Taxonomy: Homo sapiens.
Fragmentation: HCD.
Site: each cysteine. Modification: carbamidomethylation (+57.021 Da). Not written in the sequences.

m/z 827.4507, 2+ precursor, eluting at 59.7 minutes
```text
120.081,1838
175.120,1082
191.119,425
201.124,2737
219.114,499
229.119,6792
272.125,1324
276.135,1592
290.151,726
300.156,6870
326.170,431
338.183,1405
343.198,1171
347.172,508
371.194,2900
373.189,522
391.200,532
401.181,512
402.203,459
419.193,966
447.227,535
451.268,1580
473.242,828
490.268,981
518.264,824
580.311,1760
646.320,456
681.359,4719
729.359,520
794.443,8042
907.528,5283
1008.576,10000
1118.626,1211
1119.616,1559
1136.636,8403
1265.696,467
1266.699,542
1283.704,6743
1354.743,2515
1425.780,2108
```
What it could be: {"VEAAFQTILTEIYR": "near certain, 99%"}
Chemical formula: C76H120N18O23; Monoisotopic mass: 1652.8774 Da; Error: +5.7 ppm; Explained intensity: 96%; From protein: Ras-related protein Rab-11A (RAB11A, P62491); Location: 161-174; Residues the ladder does not order: V1-E2
Peak annotations: {"F immonium": 120.081, "y1": 175.120, "internal AF-28": 191.119, "a2": 201.124, "internal AF": 219.114, "b2": 229.119, "internal EAA": 272.125, "internal FQ": 276.135, "internal AAF": 290.151, "b3": 300.156, "y2": 338.183, "a4": 343.198, "internal AFQ": 347.172, "b4": 371.194, "internal EAAF": 419.193, "y3": 451.268, "a5": 490.268, "b5": 518.264, "y4": 580.311, "b6": 646.320, "y5": 681.359, "b7-18": 729.359, "y6": 794.443, "y7": 907.528, "y8": 1008.576, "y9-18": 1118.626, "y9-17": 1119.616, "y9": 1136.636, "y10-18": 1265.696, "y10-18+i": 1266.699, "y10": 1283.704, "y11": 1354.743, "y12": 1425.780}